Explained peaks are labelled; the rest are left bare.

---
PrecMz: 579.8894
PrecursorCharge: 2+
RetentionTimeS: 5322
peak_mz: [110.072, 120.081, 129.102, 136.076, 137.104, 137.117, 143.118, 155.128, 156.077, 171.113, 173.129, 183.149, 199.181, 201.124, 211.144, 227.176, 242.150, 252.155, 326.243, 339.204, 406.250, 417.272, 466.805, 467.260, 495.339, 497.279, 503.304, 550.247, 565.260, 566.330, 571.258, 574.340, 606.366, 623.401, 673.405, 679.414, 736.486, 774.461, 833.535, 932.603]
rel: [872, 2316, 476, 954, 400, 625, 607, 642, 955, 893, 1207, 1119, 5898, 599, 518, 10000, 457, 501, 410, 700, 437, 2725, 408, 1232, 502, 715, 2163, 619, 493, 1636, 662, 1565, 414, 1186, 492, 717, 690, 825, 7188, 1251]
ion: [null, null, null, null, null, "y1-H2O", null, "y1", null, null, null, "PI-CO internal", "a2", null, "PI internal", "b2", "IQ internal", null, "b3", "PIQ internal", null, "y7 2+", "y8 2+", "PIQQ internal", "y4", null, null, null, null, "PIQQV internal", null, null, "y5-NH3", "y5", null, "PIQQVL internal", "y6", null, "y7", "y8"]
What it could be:
1) ILVPIQQVLK[Label:13C(6)15N(2)], 99%
Modified residues: a heavy SILAC label on K10
Molecular formula: C49[13C]6H99N11[15N]2O13
Error: +1.3 ppm
Bonds covered: 6 of 9
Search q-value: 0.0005
Precursor neutral mass: 1157.764 Da
Order not shown by the fragments: Q7-L9

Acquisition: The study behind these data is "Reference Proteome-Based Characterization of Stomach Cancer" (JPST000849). Sample organism: Homo sapiens. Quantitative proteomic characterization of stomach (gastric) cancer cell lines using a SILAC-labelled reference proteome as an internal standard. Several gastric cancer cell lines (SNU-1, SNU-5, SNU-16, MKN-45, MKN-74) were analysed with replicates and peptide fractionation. Conditions of this sample: strain: SNU-1; material: cells; health: stomach cancer; fraction: fraction 7. Proteins were cut into peptides with trypsin. Spectra from Q Exactive, fragmentation method HCD.